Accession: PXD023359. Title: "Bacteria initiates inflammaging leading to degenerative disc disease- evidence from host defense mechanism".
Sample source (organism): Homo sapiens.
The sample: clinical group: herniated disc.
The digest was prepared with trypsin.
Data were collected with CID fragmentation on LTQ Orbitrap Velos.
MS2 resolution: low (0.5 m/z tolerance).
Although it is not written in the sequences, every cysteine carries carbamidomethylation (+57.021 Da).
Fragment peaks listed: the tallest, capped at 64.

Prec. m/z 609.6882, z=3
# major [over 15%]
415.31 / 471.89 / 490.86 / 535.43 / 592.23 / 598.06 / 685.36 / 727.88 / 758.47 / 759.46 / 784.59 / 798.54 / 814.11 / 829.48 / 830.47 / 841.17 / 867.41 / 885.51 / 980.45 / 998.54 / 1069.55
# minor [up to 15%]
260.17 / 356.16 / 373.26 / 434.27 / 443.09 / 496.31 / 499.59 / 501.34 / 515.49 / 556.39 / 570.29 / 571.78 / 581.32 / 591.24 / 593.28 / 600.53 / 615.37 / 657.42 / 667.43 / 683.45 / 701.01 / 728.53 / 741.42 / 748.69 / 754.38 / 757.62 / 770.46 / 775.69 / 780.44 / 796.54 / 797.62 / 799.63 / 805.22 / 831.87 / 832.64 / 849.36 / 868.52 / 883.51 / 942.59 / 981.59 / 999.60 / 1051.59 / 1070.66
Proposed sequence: LSLLEELSLAE[Methyl]NQLLK - 90%
PTMs: methylation on E11 | Monoisotopic mass: 1826.0401 Da | Precursor error: +1.5 ppm | Explained intensity: 75% | Bonds covered: 14 of 15 | From protein: Mimecan (OGN, P20774) | Position in protein: 166-181 | Measured neutral mass: 1826.043 Da | Order not shown by the fragments: L1-S2
Interpreted peaks:
m/z 260.17: y2
m/z 356.16: y3-NH3
m/z 373.26: y3
m/z 415.31: y7^2+
m/z 434.27: b8-H2O^2+
m/z 471.89: y8^2+
m/z 490.86: b9-H2O^2+
m/z 501.34: y4
m/z 515.49: y9^2+
m/z 535.43: b10^2+
m/z 556.39: b5
m/z 571.78: y10^2+
m/z 598.06: b11-H2O^2+
m/z 615.37: y5
m/z 657.42: a6
m/z 667.43: b6-H2O
m/z 685.36: b6
m/z 701.01: y12^2+
m/z 727.88: b13^2+
m/z 741.42: y6-NH3
m/z 757.62: y13^2+
m/z 758.47: y6
m/z 759.46: y6 isotope
m/z 770.46: a7
m/z 780.44: b7-H2O
m/z 784.59: b14^2+
m/z 798.54: b7
m/z 799.63: b7 isotope
m/z 814.11: y14^2+
m/z 829.48: y7
m/z 830.47: y7 isotope
m/z 841.17: b15^2+
m/z 885.51: b8
m/z 942.59: y8
m/z 998.54: b9
m/z 999.60: b9 isotope
m/z 1051.59: b10-H2O
m/z 1069.55: b10
m/z 1070.66: b10 isotope